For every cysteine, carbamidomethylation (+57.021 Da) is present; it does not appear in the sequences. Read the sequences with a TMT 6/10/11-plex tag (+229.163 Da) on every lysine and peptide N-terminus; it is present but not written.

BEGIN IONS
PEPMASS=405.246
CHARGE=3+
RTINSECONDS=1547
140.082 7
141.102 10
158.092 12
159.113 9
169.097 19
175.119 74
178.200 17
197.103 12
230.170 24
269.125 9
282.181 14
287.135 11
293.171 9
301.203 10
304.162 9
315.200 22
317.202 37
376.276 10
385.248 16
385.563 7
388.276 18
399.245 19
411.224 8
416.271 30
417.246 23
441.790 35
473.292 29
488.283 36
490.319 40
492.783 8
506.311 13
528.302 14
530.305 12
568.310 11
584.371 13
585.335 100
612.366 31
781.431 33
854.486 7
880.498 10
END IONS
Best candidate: SVGRPALER
Conf.: confident, 99%
Formula: C49[13C]4H93N16[15N]O15 | Explained intensity: 71% | Backbone bonds with an ion: 8 of 8 | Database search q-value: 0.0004 | Protein match: Dipeptidyl peptidase 3 (Dpp3, Q99KK7) | Taxon: Mus musculus | Neutral mass: 1212.716 Da | Order taken from the database: none
Peaks accounted for:
141.102	internal-PA-CO
158.092	y1-NH3
169.097	internal-PA
175.119	y1
230.170	cleaved tag
282.181	internal-PAL
287.135	y2-NH3
293.171	y5^2
304.162	y2
315.200	b4^2
317.202	b1
388.276	a2
399.245	b6^2
411.224	internal-PALE
416.271	b2
417.246	y3
473.292	b3
488.283	y4
568.310	y5-NH3
585.335	y5
612.366	b4-NH3
781.431	y7-NH3
880.498	y8-NH3

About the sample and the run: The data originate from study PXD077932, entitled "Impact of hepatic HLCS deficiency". Sample source (organism): Mus musculus. The sample: run type: fraction series; material: liver; genotype: Hlcs floxed; time: 24 h fasted; tmt mix: eGFP-injected control and iCre-injected Hlcs liver knockout; fraction: 19. Digestion protease: trypsin. Recorded with HCD fragmentation (instrument: Orbitrap Fusion Lumos).